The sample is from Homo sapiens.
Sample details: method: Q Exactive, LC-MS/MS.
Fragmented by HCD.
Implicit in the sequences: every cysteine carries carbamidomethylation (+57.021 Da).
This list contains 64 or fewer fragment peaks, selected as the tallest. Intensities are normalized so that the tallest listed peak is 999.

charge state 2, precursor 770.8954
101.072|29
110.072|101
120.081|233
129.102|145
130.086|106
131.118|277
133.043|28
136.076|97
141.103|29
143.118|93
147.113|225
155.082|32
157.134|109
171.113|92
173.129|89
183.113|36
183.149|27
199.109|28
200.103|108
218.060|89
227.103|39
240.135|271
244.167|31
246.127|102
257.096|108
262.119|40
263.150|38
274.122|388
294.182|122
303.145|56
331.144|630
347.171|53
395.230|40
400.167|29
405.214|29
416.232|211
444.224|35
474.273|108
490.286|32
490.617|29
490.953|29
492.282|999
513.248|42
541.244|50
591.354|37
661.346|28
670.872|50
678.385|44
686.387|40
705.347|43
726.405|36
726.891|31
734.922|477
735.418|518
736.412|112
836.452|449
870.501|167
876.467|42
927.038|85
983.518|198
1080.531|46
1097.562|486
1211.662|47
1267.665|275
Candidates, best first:
1) LCGINFTGSVPTFK, secure, 99%
Formula: C70H109N17O20S; Calculated monoisotopic mass: 1539.7756 Da; Precursor error: +0.5 ppm; Bonds covered: 11 of 13; Species: Homo sapiens; Neutral mass: 1539.776 Da; Order not shown by the fragments: L1-C2, T7-G8
Matched peaks: 147.11 y1 | 294.18 y2 | 395.23 y3 | 492.28 y4 | 591.35 y5 | 678.39 y6 | 836.45 y8 | 983.52 y9 | 1097.56 y10 | 1267.67 y12 | 274.12 b2 | 331.14 b3 | 444.22 b4 | 705.35 b6 | 129.10 y1-H2O | 130.09 y1-NH3 | 474.27 y4-H2O | 1080.53 y10-NH3 | 541.24 b5-NH3 | 246.13 a2 | 303.15 a3 | 416.23 a4 | 143.12 internal-GI-CO | 171.11 internal-GI | 199.11 internal-PT | 218.06 internal-CG | 262.12 internal-NF | 120.08 imm F | 133.04 imm C(cam)